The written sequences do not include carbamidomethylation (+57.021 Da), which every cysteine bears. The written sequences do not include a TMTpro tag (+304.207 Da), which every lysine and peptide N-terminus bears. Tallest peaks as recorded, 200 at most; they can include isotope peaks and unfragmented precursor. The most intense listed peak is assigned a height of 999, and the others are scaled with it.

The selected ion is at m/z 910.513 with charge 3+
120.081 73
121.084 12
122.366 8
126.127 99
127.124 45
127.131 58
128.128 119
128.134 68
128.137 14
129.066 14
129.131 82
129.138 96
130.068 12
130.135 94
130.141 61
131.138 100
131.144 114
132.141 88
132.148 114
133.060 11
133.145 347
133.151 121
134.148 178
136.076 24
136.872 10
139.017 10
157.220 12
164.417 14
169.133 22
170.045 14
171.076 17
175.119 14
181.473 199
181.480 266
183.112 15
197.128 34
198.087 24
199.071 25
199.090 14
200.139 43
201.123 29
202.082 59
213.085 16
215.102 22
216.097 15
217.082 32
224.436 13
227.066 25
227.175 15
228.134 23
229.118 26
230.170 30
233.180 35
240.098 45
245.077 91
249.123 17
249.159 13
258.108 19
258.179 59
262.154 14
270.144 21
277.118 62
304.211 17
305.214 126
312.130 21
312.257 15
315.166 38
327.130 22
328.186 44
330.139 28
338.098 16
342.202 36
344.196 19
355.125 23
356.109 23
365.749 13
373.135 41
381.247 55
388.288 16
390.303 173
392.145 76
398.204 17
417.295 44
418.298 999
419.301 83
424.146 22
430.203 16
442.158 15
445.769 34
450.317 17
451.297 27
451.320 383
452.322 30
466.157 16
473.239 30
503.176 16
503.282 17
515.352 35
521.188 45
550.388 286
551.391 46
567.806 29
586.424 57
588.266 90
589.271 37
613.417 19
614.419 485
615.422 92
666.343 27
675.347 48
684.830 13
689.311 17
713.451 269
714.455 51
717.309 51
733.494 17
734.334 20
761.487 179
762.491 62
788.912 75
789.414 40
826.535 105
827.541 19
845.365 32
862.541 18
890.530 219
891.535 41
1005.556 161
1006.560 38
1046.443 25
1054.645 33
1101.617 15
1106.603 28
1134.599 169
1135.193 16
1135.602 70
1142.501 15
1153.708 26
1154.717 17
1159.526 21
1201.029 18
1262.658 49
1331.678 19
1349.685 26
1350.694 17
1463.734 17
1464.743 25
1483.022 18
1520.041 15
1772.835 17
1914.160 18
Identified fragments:
m/z 451.320: y1
m/z 550.388: y2
m/z 713.451: y3
m/z 826.535: y4
m/z 1054.645: y6
m/z 1153.708: y7
m/z 418.298: b1
m/z 515.352: b2
m/z 614.419: b3
m/z 761.487: b4
m/z 890.530: b5
m/z 1005.556: b6
m/z 1134.599: b7
m/z 1262.658: b8
m/z 1349.685: b9
m/z 1463.734: b10
m/z 1331.678: b9-H2O
m/z 390.303: a1
m/z 586.424: a3
m/z 733.494: a4
m/z 862.541: a5
m/z 1106.603: a7
m/z 169.133: internal PV-CO
m/z 197.128: internal PV
m/z 198.087: internal QS-H2O
m/z 200.139: internal NI-CO
m/z 201.123: internal DI-CO
m/z 202.082: internal SN
m/z 215.102: internal VD
m/z 216.097: internal QS
m/z 217.082: internal ED-CO
m/z 227.066: internal ED-H2O
m/z 227.175: internal IL
m/z 228.134: internal NI
m/z 229.118: internal DI
m/z 240.098: internal EQ-H2O
m/z 245.077: internal ED
m/z 249.123: internal FE-CO
m/z 258.108: internal EQ
m/z 277.118: internal FE
m/z 312.130: internal QSN-H2O
m/z 315.166: internal SNI
m/z 328.186: internal IVD
m/z 330.139: internal QSN
m/z 342.202: internal DIL
m/z 344.196: internal PVF
m/z 355.125: internal DEQ-H2O
m/z 373.135: internal DEQ
m/z 392.145: internal FED
m/z 473.239: internal PVFE
m/z 521.188: internal FEDE
m/z 588.266: internal PVFED
m/z 717.309: internal PVFEDE
m/z 120.081: imm(F)
m/z 136.076: imm(Y)
m/z 305.214: tag ion
m/z 126.127: reporter ion
m/z 127.124: reporter ion
m/z 127.131: reporter ion
m/z 128.128: reporter ion
m/z 128.134: reporter ion
m/z 128.137: reporter ion
m/z 129.131: reporter ion
m/z 129.138: reporter ion
m/z 130.135: reporter ion
m/z 130.141: reporter ion
m/z 131.138: reporter ion
m/z 131.144: reporter ion
m/z 132.141: reporter ion
m/z 132.148: reporter ion
m/z 133.145: reporter ion
m/z 133.151: reporter ion
m/z 134.148: reporter ion
m/z 121.084: imm(F) iso1
m/z 419.301: b1 iso1
m/z 452.322: y1 iso1
m/z 551.391: y2 iso1
m/z 589.271: internal PVFED iso1
m/z 615.422: b3 iso1
m/z 714.455: y3 iso1
m/z 762.491: b4 iso1
m/z 827.541: y4 iso1
m/z 891.535: b5 iso1
m/z 1006.560: b6 iso1
m/z 1135.602: b7 iso1
m/z 1154.717: y7 iso1
m/z 1350.694: b9 iso1
m/z 1464.743: b10 iso1
Peptide call: IPVFEDEQSNIVDILYVK 0.99
Modifications: only the fixed ones
Calculated mass: 2728.5184 Da
Explained intensity: 81%
Bond coverage: 16 of 17
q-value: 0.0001
Order not shown by the fragments: D13-I14

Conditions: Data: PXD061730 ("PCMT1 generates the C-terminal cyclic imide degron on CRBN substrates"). Species in the dataset: Homo sapiens and Mus musculus. Experimental condition: run type: fraction series; material: hippocampus; tmt channels: wild type and Crbn knockout mice (4 each); fraction: 14. The enzyme used for digestion was trypsin. Tandem mass spectra were obtained on Orbitrap Eclipse by means of HCD fragmentation.